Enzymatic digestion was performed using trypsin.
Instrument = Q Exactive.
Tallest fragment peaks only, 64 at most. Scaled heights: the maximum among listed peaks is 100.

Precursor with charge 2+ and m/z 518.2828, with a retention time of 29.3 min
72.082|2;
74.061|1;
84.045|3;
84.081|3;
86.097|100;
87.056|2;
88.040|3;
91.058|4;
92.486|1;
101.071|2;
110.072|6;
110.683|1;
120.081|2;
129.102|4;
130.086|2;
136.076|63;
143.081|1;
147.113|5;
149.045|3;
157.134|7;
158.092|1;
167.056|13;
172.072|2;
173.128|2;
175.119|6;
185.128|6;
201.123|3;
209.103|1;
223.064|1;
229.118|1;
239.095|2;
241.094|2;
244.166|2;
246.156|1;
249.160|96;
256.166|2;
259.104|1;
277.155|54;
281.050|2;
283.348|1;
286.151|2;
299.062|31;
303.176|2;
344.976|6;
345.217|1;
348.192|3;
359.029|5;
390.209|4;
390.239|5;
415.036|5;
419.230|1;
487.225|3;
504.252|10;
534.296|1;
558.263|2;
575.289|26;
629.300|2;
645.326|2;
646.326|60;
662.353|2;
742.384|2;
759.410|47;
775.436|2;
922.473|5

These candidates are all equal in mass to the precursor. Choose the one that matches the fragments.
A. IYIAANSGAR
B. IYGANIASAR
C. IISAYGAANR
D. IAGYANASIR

(A)
How many b and y ions does each candidate match? 11 for A, 5 for B, 2 for C and 3 for D.

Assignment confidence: firm, 99%
Ions assigned: 86.097 (immonium L/I), 87.056 (immonium N), 136.076 (immonium Y), 143.081 (internal AA), 157.134 (internal IA-CO), 158.092 (y1-NH3), 175.119 (y1), 185.128 (internal IA), 241.094 (internal NSG-H2O), 246.156 (y2), 249.160 (a2), 256.166 (internal IAA), 259.104 (internal NSG), 277.155 (b2), 286.151 (y3-NH3), 303.176 (y3), 348.192 (internal YIA), 390.209 (y4), 390.239 (b3), 419.230 (internal YIAA), 487.225 (y5-NH3), 504.252 (y5), 558.263 (y6-NH3), 575.289 (y6), 629.300 (y7-NH3), 646.326 (y7), 742.384 (y8-NH3), 759.410 (y8), 922.473 (y9)